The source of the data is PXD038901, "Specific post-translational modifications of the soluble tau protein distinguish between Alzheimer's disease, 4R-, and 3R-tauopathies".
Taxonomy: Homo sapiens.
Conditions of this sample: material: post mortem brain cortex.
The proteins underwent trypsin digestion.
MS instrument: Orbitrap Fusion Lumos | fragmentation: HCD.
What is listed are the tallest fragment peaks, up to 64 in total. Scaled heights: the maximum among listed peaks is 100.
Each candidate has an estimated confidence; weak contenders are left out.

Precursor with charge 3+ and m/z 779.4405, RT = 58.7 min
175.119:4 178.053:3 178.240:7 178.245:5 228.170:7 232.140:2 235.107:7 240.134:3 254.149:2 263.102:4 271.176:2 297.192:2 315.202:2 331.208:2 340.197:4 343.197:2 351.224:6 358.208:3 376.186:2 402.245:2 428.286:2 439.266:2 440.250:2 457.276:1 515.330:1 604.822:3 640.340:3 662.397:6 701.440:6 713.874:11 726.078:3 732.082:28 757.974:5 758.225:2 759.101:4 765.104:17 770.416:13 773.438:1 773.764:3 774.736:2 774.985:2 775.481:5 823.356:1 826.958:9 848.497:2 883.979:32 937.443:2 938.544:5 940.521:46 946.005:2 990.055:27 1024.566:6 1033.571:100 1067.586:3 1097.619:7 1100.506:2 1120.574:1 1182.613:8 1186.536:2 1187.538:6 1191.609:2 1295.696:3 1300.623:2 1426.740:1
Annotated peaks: y1 (175.119), y6 (701.440), y6²⁺ (351.224), y11²⁺ (604.822), y12²⁺ (640.340), y13 (1426.740), y13²⁺ (713.874), y14²⁺ (770.416), y15²⁺ (826.958), y16²⁺ (883.979), y17²⁺ (940.521), y18²⁺ (990.055), y19²⁺ (1033.571), y20²⁺ (1097.619), y20³⁺ (732.082), b2 (271.176), b3 (358.208), b4 (457.276), y10-NH3 (1120.574), y11-NH3 (1191.609), y19-H2O²⁺ (1024.566), b2-NH3 (254.149), b3-H2O (340.197), b4-H2O (439.266), b4-NH3 (440.250), p-H2O³⁺ (773.438), p-NH3³⁺ (773.764), AY internal (235.107), KSV-H2O internal (297.192), KSV internal (315.202), KSVI internal (428.286)
Top hit: (+43.01)-VKSVINLLFAAYTGDVSALRR [0.80]; alternatively VK(+43.01)SVINLLFAAYTGDVSALRR [0.05]
Organism: Homo sapiens